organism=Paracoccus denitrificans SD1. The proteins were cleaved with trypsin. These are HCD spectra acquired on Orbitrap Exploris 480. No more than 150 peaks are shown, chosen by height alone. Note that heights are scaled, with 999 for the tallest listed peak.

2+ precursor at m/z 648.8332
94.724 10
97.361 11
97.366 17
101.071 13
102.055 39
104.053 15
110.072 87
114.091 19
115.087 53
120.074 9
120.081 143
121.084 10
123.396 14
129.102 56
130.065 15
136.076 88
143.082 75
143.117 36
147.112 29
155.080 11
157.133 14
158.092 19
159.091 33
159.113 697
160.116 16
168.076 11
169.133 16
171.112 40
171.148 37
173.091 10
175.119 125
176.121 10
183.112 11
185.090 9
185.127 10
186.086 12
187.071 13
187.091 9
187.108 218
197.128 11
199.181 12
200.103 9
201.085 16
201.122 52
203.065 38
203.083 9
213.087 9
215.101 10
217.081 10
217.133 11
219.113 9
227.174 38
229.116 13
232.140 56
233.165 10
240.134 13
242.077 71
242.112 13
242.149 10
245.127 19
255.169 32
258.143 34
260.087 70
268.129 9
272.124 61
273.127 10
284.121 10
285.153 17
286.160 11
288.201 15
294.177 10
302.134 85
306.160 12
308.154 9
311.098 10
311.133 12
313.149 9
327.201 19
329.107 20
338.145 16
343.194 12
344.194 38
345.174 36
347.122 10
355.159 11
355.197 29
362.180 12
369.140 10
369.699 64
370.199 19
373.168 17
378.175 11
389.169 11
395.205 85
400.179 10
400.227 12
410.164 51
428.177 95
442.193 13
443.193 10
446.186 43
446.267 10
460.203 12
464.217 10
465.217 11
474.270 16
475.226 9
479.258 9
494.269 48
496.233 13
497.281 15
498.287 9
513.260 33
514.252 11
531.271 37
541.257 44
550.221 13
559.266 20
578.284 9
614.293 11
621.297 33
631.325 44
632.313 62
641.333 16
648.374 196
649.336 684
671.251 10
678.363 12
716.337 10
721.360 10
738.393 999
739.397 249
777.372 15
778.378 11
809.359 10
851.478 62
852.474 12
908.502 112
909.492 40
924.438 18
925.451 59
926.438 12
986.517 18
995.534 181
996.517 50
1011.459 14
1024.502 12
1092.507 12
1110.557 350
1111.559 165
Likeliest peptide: SVDSGLPFVYGR
Confidence: firm
Modified residues: none
Chemical formula: C59H89N15O18
Calculated mass: 1295.6510 Da
Mass error: +0.7 ppm
Share of listed intensity explained: 61%
Cleavages seen: 10 of 11
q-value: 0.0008
Measured neutral mass: 1295.652 Da
Termini: one end was not made by the enzyme
Order taken from the database: S1-V2
Marked peaks:
y1: 175.119
y2: 232.140
y3: 395.205
y4: 494.269
y5: 641.333
y6: 738.393
y6(2+): 369.699
y7: 851.478
y8: 908.502
y9: 995.534
y10: 1110.557
b2: 187.108
b3: 302.134
b4: 389.169
b5: 446.186
b6: 559.266
y1-NH3: 158.092
y3-NH3: 378.175
y6-NH3: 721.360
b3-H2O: 284.121
b5-H2O: 428.177
b6-H2O: 541.257
a2: 159.113
internal GL-CO: 143.117
internal GL: 171.112
internal DS: 203.065
internal VD: 215.101
internal PF-CO: 217.133
internal SGL-H2O: 240.134
internal DSG-H2O: 242.077
internal PF: 245.127
internal SGL: 258.143
internal DSG: 260.087
internal PFV: 344.194
internal SGLP: 355.197
immonium F: 120.081
immonium Y: 136.076
immonium F iso1: 121.084
a2 iso1: 160.116
y1 iso1: 176.121
y6(2+) iso1: 370.199
y6 iso1: 739.397
y7 iso1: 852.474
y10 iso1: 1111.559